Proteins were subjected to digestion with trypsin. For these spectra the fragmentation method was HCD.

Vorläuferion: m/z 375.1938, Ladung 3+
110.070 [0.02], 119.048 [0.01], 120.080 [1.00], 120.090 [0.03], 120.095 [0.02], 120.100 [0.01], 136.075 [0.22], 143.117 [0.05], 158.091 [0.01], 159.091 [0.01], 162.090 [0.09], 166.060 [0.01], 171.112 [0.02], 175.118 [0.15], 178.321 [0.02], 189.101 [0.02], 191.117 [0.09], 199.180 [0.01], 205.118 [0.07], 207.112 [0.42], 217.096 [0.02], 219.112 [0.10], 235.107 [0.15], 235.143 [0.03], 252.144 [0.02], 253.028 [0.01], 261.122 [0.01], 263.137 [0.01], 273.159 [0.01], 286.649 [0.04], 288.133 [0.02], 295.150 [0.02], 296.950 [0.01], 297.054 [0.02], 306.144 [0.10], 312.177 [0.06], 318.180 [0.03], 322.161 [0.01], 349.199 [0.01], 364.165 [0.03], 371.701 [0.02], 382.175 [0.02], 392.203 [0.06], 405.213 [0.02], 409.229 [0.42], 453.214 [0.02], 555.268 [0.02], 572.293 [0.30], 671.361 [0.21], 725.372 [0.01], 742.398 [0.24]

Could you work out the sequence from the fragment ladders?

The precursor at m/z 375.1938, charge 3+, has a neutral mass of 1122.560 Da.

The y series goes from the C-terminus, and its starting value is water plus a proton (19.018):
y1 175.118: +156.100 = R
y2 312.177: +137.059 = H
y3 409.229: +97.052 = P
y4 572.293: +163.064 = Y
y5 671.361: +99.068 = V
y6 742.398: +71.037 = A
Last y ion to whole peptide (MH+): 381.17 = residues not identified by this step

b ladder as read from the N-terminus, with a proton (1.007) as the base:
b2 235.107: +234.100 = maybe A + Y, or F + S, or H + P; order not shown
b3 382.175: +147.068 = F
b4 453.214: +71.039 = A

These steps get as far as <234.100>FAVYPHR, leaving the gaps open.

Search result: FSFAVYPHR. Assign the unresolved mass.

FS accounts for the 234.100 gap (calc. 234.100).
Its calculated mass is 1122.561 Da, and the precursor gives 1122.560.

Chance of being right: 99%
Annotation:
- 110.070: H immonium
- 120.080: F immonium
- 136.075: Y immonium
- 143.117: int(AV-CO)
- 158.091: y(1)-NH3
- 171.112: int(AV)
- 175.118: y(1)
- 191.117: int(FA-CO)
- 205.118: y(3)++
- 207.112: a(2)
- 217.096: b(2)-H2O
- 219.112: int(FA)
- 235.107: b(2)
- 235.143: int(VY-CO)
- 261.122: int(YP)
- 263.137: int(VY)
- 286.649: y(4)++
- 288.133: int(SFA-H2O)
- 295.150: y(2)-NH3
- 306.144: int(SFA)
- 312.177: y(2)
- 318.180: int(FAV)
- 364.165: b(3)-H2O
- 371.701: y(6)++
- 382.175: b(3)
- 392.203: y(3)-NH3
- 405.213: int(SFAV)
- 409.229: y(3)
- 453.214: b(4)
- 555.268: y(4)-NH3
- 572.293: y(4)
- 671.361: y(5)
- 725.372: y(6)-NH3
- 742.398: y(6)